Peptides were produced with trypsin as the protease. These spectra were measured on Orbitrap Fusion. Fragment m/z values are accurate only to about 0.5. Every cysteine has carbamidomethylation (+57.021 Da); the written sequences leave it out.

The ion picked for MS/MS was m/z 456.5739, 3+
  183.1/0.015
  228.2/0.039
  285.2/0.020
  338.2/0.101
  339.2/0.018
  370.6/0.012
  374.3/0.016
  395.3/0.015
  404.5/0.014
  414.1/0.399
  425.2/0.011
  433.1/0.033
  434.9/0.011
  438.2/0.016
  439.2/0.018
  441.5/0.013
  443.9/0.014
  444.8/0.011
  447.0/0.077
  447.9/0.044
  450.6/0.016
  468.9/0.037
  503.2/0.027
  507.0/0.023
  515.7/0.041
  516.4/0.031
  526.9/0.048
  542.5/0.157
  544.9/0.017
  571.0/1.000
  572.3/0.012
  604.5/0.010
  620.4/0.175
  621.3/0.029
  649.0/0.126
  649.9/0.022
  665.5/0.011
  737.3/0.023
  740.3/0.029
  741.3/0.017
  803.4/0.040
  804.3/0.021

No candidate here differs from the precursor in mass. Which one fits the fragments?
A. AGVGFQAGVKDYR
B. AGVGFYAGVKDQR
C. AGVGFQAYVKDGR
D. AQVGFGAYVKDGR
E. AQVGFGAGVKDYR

Choose A, AGVGFQAGVKDYR.

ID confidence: 99%
Peak labels:
m/z 571.0: y10++
m/z 414.1: y11+++
m/z 620.4: y11++
m/z 542.5: y9++
m/z 649.0: y12++
m/z 338.2: y2
m/z 515.7: b11++
m/z 228.2: b3
m/z 468.9: y8++
m/z 433.1: y12+++
m/z 507.0: b11-H2O++
m/z 737.3: y6